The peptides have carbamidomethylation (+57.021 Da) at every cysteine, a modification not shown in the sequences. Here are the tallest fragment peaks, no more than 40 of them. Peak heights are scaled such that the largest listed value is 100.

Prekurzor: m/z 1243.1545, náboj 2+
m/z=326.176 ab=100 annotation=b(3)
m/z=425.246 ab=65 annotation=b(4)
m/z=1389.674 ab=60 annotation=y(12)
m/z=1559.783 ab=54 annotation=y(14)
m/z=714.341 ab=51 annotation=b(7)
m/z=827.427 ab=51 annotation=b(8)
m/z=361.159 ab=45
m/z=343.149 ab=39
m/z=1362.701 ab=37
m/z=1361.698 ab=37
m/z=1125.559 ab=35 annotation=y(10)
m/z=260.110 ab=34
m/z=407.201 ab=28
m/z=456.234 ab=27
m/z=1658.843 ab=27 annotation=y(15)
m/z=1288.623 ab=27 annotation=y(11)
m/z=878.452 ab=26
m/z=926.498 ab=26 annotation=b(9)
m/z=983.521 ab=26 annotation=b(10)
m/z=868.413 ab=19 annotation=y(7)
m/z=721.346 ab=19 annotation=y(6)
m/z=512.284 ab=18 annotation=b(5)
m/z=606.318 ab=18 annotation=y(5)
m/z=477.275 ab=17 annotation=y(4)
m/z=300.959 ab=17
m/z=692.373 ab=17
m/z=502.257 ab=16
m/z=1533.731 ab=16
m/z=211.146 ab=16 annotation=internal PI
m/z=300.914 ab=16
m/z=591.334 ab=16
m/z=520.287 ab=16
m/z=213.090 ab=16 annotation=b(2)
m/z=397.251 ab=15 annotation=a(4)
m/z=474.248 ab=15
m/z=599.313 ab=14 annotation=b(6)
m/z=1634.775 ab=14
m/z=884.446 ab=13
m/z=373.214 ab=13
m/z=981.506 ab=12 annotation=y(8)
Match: DPIVSSDIVGITYGSLFDETQTK 0.90
Modifications: none; Elemental formula: C110H173N25O40; Share of listed intensity explained: 61%; Peptide ends: one end was not made by the enzyme; Stretches of unproven order: D1-P2, G14-S15, T20-K23

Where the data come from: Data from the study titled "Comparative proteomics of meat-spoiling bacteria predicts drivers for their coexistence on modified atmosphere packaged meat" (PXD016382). Experimental condition: material: bacterial cells; medium: meat simulation medium; time: exponential growth phase. Proteolytic enzyme: trypsin. Acquired on Q Exactive HF-X with HCD.